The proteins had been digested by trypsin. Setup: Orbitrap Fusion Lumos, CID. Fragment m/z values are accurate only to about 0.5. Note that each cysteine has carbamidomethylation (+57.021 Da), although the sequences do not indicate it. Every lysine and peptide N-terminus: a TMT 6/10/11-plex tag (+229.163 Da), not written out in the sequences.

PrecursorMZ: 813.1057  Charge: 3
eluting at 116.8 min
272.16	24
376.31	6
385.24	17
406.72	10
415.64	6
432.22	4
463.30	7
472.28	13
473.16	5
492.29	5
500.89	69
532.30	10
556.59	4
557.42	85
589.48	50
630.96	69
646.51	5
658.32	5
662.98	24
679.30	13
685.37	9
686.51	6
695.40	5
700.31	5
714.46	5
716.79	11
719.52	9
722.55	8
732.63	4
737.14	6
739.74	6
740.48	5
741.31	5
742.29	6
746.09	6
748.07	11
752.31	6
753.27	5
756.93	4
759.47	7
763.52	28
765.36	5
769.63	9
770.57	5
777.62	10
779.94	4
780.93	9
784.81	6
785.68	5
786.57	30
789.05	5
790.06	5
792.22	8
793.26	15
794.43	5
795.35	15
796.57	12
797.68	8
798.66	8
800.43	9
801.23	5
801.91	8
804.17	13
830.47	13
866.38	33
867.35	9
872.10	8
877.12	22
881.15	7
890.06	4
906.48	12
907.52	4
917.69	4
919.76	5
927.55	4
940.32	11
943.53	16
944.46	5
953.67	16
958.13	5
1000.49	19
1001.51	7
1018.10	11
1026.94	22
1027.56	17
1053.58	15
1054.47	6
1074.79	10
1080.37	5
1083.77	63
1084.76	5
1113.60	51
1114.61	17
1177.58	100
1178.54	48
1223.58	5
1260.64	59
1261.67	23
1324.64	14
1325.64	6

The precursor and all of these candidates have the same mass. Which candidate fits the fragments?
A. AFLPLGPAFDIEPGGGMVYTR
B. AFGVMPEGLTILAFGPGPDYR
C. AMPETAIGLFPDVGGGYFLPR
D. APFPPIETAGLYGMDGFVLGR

C (AMPETAIGLFPDVGGGYFLPR). Per candidate, the matched b and y ions number 3 for A, 2 for B, 24 for C and 5 for D.

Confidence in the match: 99%
Assignments:
y_2+ 272.16
y_3+ 385.24
b_2+ 432.22
b_7++ 472.28
b_8++ 500.89
y_4+ 532.30
b_9++ 557.42
y_11++ 589.48
b_10++ 630.96
b_4+ 658.32
y_12++ 662.98
b_11++ 679.30
y_5+ 695.40
y_13++ 719.52
y_14++ 748.07
y_6+ 752.31
b_5+ 759.47
b_13-H2O++ 777.62
b_13++ 786.57
b_6+ 830.47
y_8+ 866.38
y_8+ 13C 867.35
b_16++ 872.10
b_7+ 943.53
b_17++ 953.67
b_8+ 1000.49
b_8+ 13C 1001.51
b_18-H2O++ 1018.10
b_18++ 1026.94
b_19++ 1083.77
b_9+ 1113.60
b_9+ 13C 1114.61
y_11+ 1177.58
y_11+ 13C 1178.54
b_10+ 1260.64
b_10+ 13C 1261.67
y_12+ 1324.64
y_12+ 13C 1325.64